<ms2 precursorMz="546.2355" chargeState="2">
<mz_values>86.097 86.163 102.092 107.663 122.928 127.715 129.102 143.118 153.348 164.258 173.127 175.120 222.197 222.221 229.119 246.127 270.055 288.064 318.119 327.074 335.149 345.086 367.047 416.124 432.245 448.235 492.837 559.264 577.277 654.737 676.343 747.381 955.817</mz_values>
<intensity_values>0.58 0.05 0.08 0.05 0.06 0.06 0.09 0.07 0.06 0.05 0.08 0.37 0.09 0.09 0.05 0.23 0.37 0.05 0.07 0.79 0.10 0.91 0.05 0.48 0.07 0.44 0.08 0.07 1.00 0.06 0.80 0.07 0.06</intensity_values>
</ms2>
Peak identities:
577.277,y4
345.086,b4
676.343,y5
327.074,b4-18
86.097,imm L/I
416.124,b5
448.235,y3
175.120,y1
270.055,b3-18
335.149,y2
747.381,y6
559.264,y4-18
318.119,y2-17
229.119,int(VE)
288.064,b3
Suggested sequence: C[Pyro-carbamidomethyl]GSGAVELC[Carbamidomethyl]R (confidence 70%)

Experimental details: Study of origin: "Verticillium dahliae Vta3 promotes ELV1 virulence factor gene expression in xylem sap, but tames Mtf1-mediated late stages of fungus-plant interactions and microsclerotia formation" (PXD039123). The sample under study is from Verticillium dahliae JR2. Sample conditions: strain: JR2; material: mycelium; medium: potato dextrose medium; time: 5 days growth; extract: GFP-Trap pull-down eluate. Proteins were subjected to digestion with trypsin. For these measurements the instrument was Q Exactive HF. Fragment m/z values are singly charged equivalents where a charge could be assigned, and as recorded otherwise.